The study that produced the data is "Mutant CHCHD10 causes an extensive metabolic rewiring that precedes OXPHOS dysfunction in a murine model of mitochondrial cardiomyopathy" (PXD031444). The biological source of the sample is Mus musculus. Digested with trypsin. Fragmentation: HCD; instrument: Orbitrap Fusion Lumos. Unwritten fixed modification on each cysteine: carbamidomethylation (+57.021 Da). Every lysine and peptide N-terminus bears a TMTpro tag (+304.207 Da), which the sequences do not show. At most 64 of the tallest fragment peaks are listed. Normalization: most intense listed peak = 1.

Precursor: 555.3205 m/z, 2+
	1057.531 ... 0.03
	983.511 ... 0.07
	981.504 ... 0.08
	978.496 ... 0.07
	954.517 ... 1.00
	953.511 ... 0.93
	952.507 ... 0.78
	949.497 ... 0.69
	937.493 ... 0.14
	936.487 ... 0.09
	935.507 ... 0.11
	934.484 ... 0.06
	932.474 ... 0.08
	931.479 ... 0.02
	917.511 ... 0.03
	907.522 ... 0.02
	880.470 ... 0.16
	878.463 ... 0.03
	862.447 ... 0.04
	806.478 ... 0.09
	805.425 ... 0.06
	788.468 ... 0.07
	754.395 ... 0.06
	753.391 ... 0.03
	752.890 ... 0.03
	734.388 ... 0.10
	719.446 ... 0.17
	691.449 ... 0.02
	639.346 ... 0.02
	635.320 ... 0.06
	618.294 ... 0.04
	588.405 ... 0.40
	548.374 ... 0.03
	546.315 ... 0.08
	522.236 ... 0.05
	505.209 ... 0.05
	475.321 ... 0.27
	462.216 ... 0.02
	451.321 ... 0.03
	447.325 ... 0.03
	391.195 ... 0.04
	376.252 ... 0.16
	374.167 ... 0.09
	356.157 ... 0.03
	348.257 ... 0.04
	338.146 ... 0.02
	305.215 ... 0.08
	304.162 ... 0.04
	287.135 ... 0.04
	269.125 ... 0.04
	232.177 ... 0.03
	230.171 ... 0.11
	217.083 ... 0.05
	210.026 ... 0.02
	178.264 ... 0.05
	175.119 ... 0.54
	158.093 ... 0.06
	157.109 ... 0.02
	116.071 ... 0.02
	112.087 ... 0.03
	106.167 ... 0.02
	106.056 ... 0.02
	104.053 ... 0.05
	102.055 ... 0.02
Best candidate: AVLMSER, 99%
Elemental formula: C41[13C]7H85N11[15N]2O14S
Theoretical neutral mass: 1108.6235 Da
Mass error: +2.6 ppm
Matched intensity: 34%
Bond coverage: 6 of 6
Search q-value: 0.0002
Protein match: Clustered mitochondria protein homolog (Cluh, Q5SW19)
Position in protein: 1048-1054
Taxon: Mus musculus
Observed mass: 1108.626 Da
Matched peaks: 102.055 (imm. E), 104.053 (imm. M), 112.087 (imm. R-NH3), 157.109 (y_1-H2O+), 158.093 (y_1-NH3+), 175.119 (y_1+), 287.135 (y_2-NH3+), 304.162 (y_2+), 305.215 (intact tag), 348.257 (a_1+), 374.167 (y_3-NH3+), 376.252 (b_1+), 391.195 (y_3+), 447.325 (a_2+), 475.321 (b_2+), 505.209 (y_4-NH3+), 522.236 (y_4+), 546.315 (prec-H2O++), 588.405 (b_3+), 618.294 (y_5-NH3+), 635.320 (y_5+), 691.449 (a_4+), 719.446 (b_4+), 734.388 (y_6+), 788.468 (b_5-H2O+), 806.478 (b_5+), 917.511 (b_6-H2O+)